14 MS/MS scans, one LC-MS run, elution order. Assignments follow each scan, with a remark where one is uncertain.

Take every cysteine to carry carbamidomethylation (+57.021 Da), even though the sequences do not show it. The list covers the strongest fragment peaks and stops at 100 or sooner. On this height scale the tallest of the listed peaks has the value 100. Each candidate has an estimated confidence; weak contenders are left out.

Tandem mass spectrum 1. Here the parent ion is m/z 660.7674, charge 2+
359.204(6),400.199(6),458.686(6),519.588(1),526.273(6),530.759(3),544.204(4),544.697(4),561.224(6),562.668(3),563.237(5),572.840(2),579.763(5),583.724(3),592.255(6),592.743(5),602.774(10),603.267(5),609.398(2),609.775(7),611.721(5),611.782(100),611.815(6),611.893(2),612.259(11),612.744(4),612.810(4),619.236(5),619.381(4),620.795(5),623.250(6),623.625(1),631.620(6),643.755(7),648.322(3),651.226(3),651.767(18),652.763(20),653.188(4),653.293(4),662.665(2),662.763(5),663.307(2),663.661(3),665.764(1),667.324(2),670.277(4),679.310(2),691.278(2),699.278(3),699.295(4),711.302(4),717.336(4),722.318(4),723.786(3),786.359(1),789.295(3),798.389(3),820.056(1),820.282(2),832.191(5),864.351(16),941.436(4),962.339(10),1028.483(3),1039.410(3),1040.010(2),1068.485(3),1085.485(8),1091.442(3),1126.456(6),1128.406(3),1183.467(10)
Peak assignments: 359.204 is y3 | 623.250 is y5 | 1039.410 is y10 | 1126.456 is y11 | 1183.467 is y12 | 962.339 is b10 | 941.436 is y10-H3PO4 | 1028.483 is y11-H3PO4 | 1085.485 is y12-H3PO4 | 583.724 is y12-NH3²⁺ | 864.351 is b10-H3PO4 | 1128.406 is b12-H2O | 611.782 is precursor-H3PO4²⁺ | 651.767 is precursor-H2O²⁺
Ranked matches: {"HGSGSGQSPS[+79.9663]PSR": "70%", "HGSGSGQS[+79.9663]PSPSR": "15%"}
Positional isomers that this scan does not fully resolve.

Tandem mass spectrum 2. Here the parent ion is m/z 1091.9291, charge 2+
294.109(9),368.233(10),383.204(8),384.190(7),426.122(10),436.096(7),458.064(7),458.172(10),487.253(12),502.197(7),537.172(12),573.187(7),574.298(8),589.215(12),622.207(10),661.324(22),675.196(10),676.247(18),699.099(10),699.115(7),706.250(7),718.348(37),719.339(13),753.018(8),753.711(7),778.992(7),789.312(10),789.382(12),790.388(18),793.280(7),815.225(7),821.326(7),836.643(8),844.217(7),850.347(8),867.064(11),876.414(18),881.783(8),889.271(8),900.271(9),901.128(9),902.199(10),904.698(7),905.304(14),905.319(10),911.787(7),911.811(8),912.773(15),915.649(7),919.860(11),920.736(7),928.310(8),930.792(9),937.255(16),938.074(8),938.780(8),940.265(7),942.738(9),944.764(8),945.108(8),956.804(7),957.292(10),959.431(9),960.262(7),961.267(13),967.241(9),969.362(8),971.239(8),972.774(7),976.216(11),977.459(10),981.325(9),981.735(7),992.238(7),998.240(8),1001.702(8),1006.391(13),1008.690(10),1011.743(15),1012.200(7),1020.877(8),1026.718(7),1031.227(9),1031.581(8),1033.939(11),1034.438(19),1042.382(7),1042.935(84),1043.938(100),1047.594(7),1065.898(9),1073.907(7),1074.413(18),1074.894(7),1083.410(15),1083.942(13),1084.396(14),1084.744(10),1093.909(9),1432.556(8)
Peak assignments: 487.253 is y5 | 574.298 is y6 | 661.324 is y7 | 718.348 is y8 | 789.382 is y9 | 876.414 is y10 | 977.459 is y11 | 1432.556 is y16 | 383.204 is y4-NH3 | 502.197 is b6-H2O | 589.215 is b7-H2O | 676.247 is b8-H2O | 900.271 is b10-H2O | 957.292 is b11-H2O | 1042.935 is precursor-H3PO4²⁺ | 1083.410 is precursor-NH3²⁺
Ranked matches: {"SSGNSSSSGS[+79.9663]GSGSTSAGSSSPGAR": "15%", "S[+79.9663]SGNSSSSGSGSGSTSAGSSSPGAR": "15%", "SSGNSSS[+79.9663]SGSGSGSTSAGSSSPGAR": "15%", "SSGNSSSS[+79.9663]GSGSGSTSAGSSSPGAR": "10%"}
Positional isomers that this scan does not fully resolve.

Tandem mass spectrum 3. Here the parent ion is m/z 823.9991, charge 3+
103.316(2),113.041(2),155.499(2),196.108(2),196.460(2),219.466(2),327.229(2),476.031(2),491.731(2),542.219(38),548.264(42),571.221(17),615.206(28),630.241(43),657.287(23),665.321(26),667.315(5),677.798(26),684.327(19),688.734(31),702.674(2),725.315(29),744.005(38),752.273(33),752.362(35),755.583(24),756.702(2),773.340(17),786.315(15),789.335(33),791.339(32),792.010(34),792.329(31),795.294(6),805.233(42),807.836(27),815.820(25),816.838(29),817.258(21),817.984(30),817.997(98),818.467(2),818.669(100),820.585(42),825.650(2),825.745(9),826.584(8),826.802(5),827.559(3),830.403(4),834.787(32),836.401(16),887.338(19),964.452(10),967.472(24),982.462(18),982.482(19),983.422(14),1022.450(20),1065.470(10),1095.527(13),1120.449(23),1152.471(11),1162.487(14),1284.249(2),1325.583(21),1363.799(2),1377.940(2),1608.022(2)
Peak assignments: 665.321 is y5 | 752.362 is y6 | 982.462 is y8 | 491.731 is y8²⁺ | 1095.527 is y9 | 548.264 is y9²⁺ | 1120.449 is y18²⁺ | 795.294 is b13²⁺ | 964.452 is y8-H2O | 725.315 is y12-H2O²⁺ | 1162.487 is y19-NH3²⁺ | 615.206 is b10-NH3²⁺ | 786.315 is b13-H2O²⁺ | 791.339 is precursor-H3PO4³⁺ | 817.997 is precursor-H2O³⁺
Ranked matches: {"ETTCS[+79.9663]KESNEELTESCETKK": "50%", "ETTCSKES[+79.9663]NEELTESCETKK": "20%", "ETT[+79.9663]CSKESNEELTESCETKK": "15%"}
Positional isomers that this scan does not fully resolve.

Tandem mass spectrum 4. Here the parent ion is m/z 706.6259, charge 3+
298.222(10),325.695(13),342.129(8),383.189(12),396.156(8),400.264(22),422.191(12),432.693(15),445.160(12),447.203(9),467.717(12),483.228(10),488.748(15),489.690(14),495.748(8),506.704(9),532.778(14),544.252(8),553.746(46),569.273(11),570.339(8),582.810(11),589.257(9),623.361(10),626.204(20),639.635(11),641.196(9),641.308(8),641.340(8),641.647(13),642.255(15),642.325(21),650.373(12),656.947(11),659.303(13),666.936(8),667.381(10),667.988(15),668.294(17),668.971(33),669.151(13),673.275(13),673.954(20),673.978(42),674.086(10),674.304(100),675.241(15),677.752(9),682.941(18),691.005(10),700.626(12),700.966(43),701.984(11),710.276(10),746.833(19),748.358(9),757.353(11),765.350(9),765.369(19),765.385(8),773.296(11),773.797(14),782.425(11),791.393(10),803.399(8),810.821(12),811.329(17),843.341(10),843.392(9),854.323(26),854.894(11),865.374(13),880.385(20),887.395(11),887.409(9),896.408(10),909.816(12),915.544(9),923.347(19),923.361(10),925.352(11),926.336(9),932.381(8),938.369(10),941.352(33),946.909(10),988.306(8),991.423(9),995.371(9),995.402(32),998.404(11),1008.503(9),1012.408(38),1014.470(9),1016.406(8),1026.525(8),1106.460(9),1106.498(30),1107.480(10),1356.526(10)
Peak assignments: 400.264 is y3 | 765.369 is y6 | 383.189 is y6²⁺ | 880.385 is y7 | 1106.498 is y9 | 553.746 is y9²⁺ | 589.257 is y10²⁺ | 746.833 is y13²⁺ | 938.369 is y16²⁺ | 995.402 is y17²⁺ | 854.323 is b7 | 941.352 is b8 | 1012.408 is b9 | 506.704 is b9²⁺ | 570.339 is y5-H3PO4 | 667.381 is y6-H3PO4 | 782.425 is y7-H3PO4 | 991.423 is y8-H2O | 1008.503 is y9-H3PO4 | 641.308 is y12-H3PO4²⁺ | 843.392 is b8-H3PO4 | 923.347 is b8-H2O | 422.191 is b8-H3PO4²⁺ | 995.371 is b9-NH3 | 810.821 is b15-H3PO4²⁺ | 673.978 is precursor-H3PO4³⁺ | 700.626 is precursor-H2O³⁺ | 700.966 is precursor-NH3³⁺ | 342.129 is internal-PED | 811.329 is b15-H3PO4²⁺ M+1
Ranked matches: {"KNS[+79.9663]TDLDSAPEDPTS[+79.9663]PKR": "65%", "KNST[+79.9663]DLDSAPEDPTS[+79.9663]PKR": "25%", "KNS[+79.9663]TDLDSAPEDPT[+79.9663]SPKR": "5%"}
Positional isomers that this scan does not fully resolve.

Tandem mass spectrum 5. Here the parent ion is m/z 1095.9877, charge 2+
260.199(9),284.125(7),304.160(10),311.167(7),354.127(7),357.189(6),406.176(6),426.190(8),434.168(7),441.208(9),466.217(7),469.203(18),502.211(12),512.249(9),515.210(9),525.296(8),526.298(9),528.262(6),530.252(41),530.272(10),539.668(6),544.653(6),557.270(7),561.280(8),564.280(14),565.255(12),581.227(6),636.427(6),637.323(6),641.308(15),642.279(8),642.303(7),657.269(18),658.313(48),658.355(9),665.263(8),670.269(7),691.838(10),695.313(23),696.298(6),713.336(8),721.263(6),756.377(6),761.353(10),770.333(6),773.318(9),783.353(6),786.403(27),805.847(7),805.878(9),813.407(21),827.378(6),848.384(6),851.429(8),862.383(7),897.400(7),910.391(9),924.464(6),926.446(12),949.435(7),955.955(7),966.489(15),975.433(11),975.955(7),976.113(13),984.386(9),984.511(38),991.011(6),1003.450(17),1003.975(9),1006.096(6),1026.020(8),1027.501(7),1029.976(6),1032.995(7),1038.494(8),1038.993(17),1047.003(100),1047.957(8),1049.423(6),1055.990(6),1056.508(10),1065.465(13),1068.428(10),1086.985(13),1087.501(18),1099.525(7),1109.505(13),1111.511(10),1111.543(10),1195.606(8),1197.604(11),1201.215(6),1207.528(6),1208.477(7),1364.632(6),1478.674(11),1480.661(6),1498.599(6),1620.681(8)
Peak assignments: 304.160 is y2 | 530.252 is y4 | 658.313 is y5 | 786.403 is y6 | 984.511 is y8 | 1364.632 is y11 | 1478.674 is y13 | 1003.450 is y18²⁺ | 469.203 is b5 | 713.336 is b7 | 827.378 is b9 | 512.249 is y4-H2O | 966.489 is y8-H2O | 1195.606 is y10-H3PO4 | 756.377 is y14-H3PO4²⁺ | 564.280 is b6-H2O | 565.255 is b6-NH3 | 695.313 is b7-H2O | 696.298 is b7-NH3 | 1109.505 is b12-H3PO4 | 441.208 is a5 | 1047.003 is precursor-H3PO4²⁺ | 1086.985 is precursor-H2O²⁺ | 1087.501 is precursor-NH3²⁺ | 284.125 is internal-GPE
Ranked matches: {"GQGPELMGGAQT[+79.9663]PTKQPEER": "99%"}

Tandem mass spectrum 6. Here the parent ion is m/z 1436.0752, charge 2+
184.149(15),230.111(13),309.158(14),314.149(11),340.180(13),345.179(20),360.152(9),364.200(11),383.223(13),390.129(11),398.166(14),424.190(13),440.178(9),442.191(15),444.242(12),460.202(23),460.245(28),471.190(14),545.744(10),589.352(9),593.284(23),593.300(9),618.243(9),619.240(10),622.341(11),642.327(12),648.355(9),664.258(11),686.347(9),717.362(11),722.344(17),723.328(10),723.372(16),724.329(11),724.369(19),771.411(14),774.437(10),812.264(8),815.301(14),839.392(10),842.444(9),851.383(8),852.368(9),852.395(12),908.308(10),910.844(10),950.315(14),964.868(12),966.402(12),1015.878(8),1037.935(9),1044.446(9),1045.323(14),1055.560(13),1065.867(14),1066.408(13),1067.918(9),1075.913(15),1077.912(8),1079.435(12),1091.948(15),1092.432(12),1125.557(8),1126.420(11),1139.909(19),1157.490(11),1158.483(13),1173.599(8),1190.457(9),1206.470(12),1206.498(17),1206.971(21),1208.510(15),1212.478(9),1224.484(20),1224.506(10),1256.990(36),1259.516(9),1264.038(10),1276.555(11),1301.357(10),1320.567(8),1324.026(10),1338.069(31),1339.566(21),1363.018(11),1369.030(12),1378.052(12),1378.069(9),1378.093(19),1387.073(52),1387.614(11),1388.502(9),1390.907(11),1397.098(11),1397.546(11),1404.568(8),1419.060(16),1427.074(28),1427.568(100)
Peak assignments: 593.300 is y5 | 722.344 is y6 | 851.383 is y7 | 966.402 is y8 | 1224.484 is y10 | 1206.470 is y20²⁺ | 1256.990 is y21²⁺ | 460.202 is b4 | 1139.909 is b19²⁺ | 1363.018 is b23²⁺ | 345.179 is y3-H2O | 444.242 is y4-H2O | 1157.490 is y20-H3PO4²⁺ | 442.191 is b4-H2O | 723.372 is b7-H2O | 1066.408 is b18-H2O²⁺ | 1387.073 is precursor-H3PO4²⁺ | 1427.074 is precursor-H2O²⁺ | 1427.568 is precursor-NH3²⁺ | 390.129 is internal-EEM | 1206.971 is y20²⁺ M+1
Ranked matches: {"ETQTPLATHQS[+79.9663]EEDEEDEEMVESK": "65%", "ETQTPLAT[+79.9663]HQSEEDEEDEEMVESK": "25%"}
Positional isomers that this scan does not fully resolve.

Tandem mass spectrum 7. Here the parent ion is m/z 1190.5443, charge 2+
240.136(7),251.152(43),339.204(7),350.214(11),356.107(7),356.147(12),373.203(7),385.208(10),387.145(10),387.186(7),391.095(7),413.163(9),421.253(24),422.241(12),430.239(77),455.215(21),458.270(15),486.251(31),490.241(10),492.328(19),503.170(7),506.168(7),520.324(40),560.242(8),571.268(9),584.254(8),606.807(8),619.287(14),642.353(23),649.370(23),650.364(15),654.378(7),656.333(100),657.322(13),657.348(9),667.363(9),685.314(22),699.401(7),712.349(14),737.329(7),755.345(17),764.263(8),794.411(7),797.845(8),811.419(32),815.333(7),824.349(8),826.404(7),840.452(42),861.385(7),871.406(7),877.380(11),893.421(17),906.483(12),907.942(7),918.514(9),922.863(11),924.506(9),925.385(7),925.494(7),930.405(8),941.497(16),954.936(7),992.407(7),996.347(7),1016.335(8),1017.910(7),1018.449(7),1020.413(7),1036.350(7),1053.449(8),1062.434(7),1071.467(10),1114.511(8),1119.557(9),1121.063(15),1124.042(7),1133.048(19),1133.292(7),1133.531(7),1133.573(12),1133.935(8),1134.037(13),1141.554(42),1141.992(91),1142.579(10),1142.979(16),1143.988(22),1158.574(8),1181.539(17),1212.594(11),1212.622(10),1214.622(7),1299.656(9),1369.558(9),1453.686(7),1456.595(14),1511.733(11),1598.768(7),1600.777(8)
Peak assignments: 430.239 is y4 | 656.333 is y6 | 1369.558 is y12 | 1456.595 is y13 | 486.251 is b4 | 712.349 is b6 | 811.419 is b7 | 924.506 is b8 | 826.404 is y8-H3PO4 | 1053.449 is y19-NH3²⁺ | 240.136 is b2-H2O | 339.204 is b3-H2O | 906.483 is b8-H2O | 1141.554 is precursor-H3PO4²⁺ | 1181.539 is precursor-H2O²⁺ | 455.215 is internal-VEPE
Ranked matches: {"EKVEPEVLSTDTQTS[+79.9663]PEPGTR": "80%"}

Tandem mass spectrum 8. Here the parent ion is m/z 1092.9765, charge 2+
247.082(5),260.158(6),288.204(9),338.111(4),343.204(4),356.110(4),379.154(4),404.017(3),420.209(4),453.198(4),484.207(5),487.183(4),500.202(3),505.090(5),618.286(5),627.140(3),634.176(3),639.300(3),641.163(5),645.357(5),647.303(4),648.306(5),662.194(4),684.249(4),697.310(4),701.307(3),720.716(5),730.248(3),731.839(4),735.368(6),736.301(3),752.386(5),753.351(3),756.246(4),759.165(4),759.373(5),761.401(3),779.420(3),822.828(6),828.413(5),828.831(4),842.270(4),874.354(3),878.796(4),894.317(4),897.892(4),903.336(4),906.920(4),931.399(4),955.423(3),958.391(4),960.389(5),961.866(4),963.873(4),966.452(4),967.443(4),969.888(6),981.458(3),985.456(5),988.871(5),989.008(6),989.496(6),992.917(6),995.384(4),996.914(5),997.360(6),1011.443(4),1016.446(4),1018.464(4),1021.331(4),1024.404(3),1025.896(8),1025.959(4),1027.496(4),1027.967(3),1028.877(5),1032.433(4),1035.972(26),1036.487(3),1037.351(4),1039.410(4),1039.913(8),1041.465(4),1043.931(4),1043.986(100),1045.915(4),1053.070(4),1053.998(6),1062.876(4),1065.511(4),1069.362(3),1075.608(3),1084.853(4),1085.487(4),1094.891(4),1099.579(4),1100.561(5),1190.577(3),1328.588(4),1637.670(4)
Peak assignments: 288.204 is y2 | 645.357 is y5 | 1190.577 is y11 | 1035.972 is y17²⁺ | 730.248 is b5 | 995.384 is b7 | 996.914 is b17-H2O²⁺ | 1043.986 is precursor-H3PO4²⁺
Ranked matches: {"NYS[+79.9663]REQHGVAASCLEDLR": "60%", "NY[+79.9663]SREQHGVAASCLEDLR": "25%"}
Positional isomers that this scan does not fully resolve.

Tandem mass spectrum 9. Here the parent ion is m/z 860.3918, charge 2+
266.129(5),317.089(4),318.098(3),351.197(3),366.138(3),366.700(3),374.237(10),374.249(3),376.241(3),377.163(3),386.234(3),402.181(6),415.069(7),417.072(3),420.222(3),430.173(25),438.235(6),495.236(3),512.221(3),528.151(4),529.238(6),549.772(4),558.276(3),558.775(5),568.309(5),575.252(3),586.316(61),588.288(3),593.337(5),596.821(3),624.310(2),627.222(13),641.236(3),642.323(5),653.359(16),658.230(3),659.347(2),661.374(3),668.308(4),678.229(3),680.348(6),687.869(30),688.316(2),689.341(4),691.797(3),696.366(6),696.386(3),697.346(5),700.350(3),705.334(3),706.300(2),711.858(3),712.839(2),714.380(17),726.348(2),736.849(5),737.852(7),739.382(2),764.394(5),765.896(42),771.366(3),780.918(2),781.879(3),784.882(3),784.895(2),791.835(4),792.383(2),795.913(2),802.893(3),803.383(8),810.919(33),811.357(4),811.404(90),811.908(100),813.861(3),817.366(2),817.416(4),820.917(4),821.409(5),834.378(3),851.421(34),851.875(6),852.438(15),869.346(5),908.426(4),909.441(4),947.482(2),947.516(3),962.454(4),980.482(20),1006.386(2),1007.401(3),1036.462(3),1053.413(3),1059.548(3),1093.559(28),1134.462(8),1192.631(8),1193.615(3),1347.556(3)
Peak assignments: 374.237 is y3 | 586.316 is y5 | 714.380 is y6 | 851.421 is y7 | 980.482 is y8 | 1093.559 is y9 | 1192.631 is y10 | 596.821 is y10²⁺ | 653.359 is y11²⁺ | 736.849 is y12²⁺ | 415.069 is b3 | 528.151 is b4 | 627.222 is b5 | 869.346 is b7 | 1006.386 is b8 | 1134.462 is b9 | 568.309 is y5-H2O | 696.366 is y6-H2O | 697.346 is y6-NH3 | 962.454 is y8-H2O | 687.869 is y12-H3PO4²⁺ | 317.089 is b3-H3PO4 | 430.173 is b4-H3PO4 | 529.238 is b5-H3PO4 | 642.323 is b6-H3PO4 | 771.366 is b7-H3PO4 | 908.426 is b8-H3PO4 | 811.404 is precursor-H3PO4²⁺ | 851.875 is precursor-NH3²⁺ | 811.908 is precursor-H3PO4²⁺ M+1
Ranked matches: {"SCS[+79.9663]LVLEHQPDNIK": "99%"}

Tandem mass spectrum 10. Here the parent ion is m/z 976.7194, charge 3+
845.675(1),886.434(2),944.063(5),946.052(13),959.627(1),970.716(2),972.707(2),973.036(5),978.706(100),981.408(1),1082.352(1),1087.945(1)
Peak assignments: none made
Ranked matches: none found

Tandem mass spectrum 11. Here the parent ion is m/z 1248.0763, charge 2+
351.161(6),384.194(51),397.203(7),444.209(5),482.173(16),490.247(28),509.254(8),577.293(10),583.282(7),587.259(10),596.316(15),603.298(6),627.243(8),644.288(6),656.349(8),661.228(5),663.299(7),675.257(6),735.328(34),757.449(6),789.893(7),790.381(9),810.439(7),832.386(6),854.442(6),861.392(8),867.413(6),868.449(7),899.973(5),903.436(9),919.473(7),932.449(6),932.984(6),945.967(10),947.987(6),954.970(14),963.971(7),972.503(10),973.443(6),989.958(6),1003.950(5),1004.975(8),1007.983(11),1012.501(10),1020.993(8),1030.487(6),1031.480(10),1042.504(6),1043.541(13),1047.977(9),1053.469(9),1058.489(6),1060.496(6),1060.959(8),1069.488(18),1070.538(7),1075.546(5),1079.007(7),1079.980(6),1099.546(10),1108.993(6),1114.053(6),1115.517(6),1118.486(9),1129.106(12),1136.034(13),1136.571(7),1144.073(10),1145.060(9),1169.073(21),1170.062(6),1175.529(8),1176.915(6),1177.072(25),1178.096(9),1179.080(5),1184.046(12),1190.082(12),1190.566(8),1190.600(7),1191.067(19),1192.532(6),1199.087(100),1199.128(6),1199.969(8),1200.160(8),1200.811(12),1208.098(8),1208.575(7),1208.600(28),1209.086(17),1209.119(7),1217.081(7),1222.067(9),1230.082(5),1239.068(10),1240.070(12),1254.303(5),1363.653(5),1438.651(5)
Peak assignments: 490.247 is y4 | 903.436 is y8 | 482.173 is b4 | 735.328 is b6 | 832.386 is b7 | 1058.489 is b9 | 1115.517 is b10 | 1060.959 is b20²⁺ | 1118.486 is b21²⁺ | 587.259 is y5-H2O | 644.288 is y6-H2O | 973.443 is y9-NH3 | 1192.532 is y11-H2O | 1363.653 is y13-NH3 | 384.194 is b4-H3PO4 | 663.299 is b13-NH3²⁺ | 868.449 is b17-H3PO4²⁺ | 1069.488 is b21-H3PO4²⁺ | 1030.487 is a9 | 1199.087 is precursor-H3PO4²⁺ | 1239.068 is precursor-H2O²⁺
Ranked matches: {"RGTS[+79.9663]PRPPEGGLGYSQLGDDDLK": "85%"}

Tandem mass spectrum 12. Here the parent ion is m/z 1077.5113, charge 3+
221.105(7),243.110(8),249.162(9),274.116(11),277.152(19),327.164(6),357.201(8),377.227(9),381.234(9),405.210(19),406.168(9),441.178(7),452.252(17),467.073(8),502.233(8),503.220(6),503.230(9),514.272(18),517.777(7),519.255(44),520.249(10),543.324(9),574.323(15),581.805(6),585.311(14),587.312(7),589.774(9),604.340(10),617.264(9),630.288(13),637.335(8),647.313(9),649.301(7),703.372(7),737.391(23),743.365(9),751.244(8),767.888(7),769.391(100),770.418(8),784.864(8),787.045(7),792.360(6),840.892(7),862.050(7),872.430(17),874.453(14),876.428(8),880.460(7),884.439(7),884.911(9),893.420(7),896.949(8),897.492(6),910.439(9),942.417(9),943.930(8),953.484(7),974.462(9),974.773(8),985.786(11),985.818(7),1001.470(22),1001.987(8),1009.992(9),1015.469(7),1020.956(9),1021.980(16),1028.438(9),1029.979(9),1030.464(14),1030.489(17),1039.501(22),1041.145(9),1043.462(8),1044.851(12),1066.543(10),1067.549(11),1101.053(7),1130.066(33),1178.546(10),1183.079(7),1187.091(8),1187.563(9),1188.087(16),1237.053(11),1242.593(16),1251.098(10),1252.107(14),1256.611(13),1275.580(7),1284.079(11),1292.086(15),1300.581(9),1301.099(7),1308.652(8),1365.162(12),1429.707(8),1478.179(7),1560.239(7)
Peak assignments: 514.272 is y5 | 585.311 is y6 | 769.391 is y8 | 897.492 is y9 | 517.777 is y10²⁺ | 581.805 is y11²⁺ | 703.372 is y14²⁺ | 767.888 is y15²⁺ | 1009.992 is y20²⁺ | 1066.543 is y21²⁺ | 1178.546 is y23²⁺ | 277.152 is b2 | 405.210 is b3 | 519.255 is b4 | 880.460 is y9-NH3 | 1101.053 is y22-H3PO4²⁺ | 1187.091 is y24-H3PO4²⁺ | 1251.098 is y25-H3PO4²⁺ | 502.233 is b4-NH3 | 743.365 is b6-NH3 | 1001.470 is b9-H3PO4 | 249.162 is a2 | 1044.851 is precursor-H3PO4³⁺ | 243.110 is internal-QGG | 406.168 is internal-YQN
Ranked matches: {"IYQNIQDGS[+79.9663]LDLNAAESGVQHKPSAPQGGR": "98%"}

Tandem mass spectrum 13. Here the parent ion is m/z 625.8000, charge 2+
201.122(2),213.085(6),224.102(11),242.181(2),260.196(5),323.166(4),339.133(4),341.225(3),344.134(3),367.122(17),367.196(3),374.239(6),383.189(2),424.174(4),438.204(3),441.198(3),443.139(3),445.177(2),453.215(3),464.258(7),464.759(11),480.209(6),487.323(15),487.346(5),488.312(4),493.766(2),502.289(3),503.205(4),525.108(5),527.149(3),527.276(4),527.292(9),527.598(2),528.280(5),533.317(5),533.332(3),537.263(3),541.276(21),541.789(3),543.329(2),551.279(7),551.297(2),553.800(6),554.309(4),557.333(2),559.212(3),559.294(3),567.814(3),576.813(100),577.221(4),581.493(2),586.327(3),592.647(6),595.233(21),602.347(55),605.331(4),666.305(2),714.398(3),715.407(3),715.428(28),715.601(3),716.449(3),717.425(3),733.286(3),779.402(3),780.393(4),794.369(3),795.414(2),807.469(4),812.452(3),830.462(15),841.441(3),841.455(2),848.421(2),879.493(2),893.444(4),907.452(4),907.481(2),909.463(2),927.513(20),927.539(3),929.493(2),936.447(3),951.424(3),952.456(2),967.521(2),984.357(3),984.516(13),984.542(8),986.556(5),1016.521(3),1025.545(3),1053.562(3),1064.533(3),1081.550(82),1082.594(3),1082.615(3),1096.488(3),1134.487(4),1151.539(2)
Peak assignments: 260.196 is y2 | 374.239 is y3 | 487.323 is y4 | 602.347 is y5 | 715.428 is y6 | 830.462 is y7 | 927.513 is y8 | 464.258 is y8²⁺ | 984.542 is y9 | 1151.539 is y10 | 812.452 is y7-H2O | 967.521 is y9-NH3 | 1053.562 is y10-H3PO4 | 1134.487 is y10-NH3 | 527.276 is y10-H3PO4²⁺ | 323.166 is b4-H3PO4 | 438.204 is b5-H3PO4 | 551.279 is b6-H3PO4 | 666.305 is b7-H3PO4 | 779.402 is b8-H3PO4 | 893.444 is b9-H3PO4 | 576.813 is precursor-H3PO4²⁺ | 213.085 is internal-PD | 383.189 is internal-GPDL | 441.198 is internal-PDLD
Ranked matches: {"VS[+79.9663]GPDLDLNLK": "99%"}

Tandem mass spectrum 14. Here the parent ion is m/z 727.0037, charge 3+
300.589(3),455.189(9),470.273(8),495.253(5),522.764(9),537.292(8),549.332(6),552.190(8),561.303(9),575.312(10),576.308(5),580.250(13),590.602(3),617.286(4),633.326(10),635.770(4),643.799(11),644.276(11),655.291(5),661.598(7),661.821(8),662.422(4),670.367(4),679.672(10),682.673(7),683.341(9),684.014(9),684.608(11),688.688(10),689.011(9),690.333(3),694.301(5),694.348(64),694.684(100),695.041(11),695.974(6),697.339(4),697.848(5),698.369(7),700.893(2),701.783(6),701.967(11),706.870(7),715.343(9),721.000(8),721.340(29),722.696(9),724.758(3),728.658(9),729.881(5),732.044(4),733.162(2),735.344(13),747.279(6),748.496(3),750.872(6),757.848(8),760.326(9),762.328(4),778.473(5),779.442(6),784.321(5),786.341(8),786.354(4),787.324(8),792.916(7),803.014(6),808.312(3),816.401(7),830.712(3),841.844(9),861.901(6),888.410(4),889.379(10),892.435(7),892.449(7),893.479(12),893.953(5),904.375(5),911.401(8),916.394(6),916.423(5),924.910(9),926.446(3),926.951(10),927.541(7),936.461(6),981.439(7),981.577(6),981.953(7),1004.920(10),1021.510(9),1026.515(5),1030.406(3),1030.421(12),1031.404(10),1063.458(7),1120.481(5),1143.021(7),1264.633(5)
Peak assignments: 549.332 is y5 | 662.422 is y6 | 1021.510 is y9 | 575.312 is y10²⁺ | 1264.633 is y11 | 697.339 is y12²⁺ | 786.341 is b6 | 1030.406 is b8 | 644.276 is b10²⁺ | 701.783 is b11²⁺ | 889.379 is b14²⁺ | 924.910 is b15²⁺ | 981.439 is b16²⁺ | 926.446 is y16-H3PO4²⁺ | 635.770 is b10-NH3²⁺ | 916.394 is b15-NH3²⁺ | 694.348 is precursor-H3PO4³⁺ | 721.000 is precursor-H2O³⁺ | 721.340 is precursor-NH3³⁺ | 694.684 is precursor-H3PO4³⁺ M+1
Ranked matches: {"KTS[+79.9663]LFEEDKEDDLFAIAK": "90%", "KT[+79.9663]SLFEEDKEDDLFAIAK": "10%"}
Positional isomers that this scan does not fully resolve.

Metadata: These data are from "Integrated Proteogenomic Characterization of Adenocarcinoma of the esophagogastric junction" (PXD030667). The sample was prepared from Homo sapiens. Proteogenomic study of adenocarcinoma of the esophagogastric junction (AEG), profiling the proteome and phosphoproteome of tumor tissues and paired normal adjacent tissues from 103 untreated patients. Tumor versus normal differences and proteomic subtypes of tumors were examined. The digest was prepared with trypsin. Instrument used: autoflex.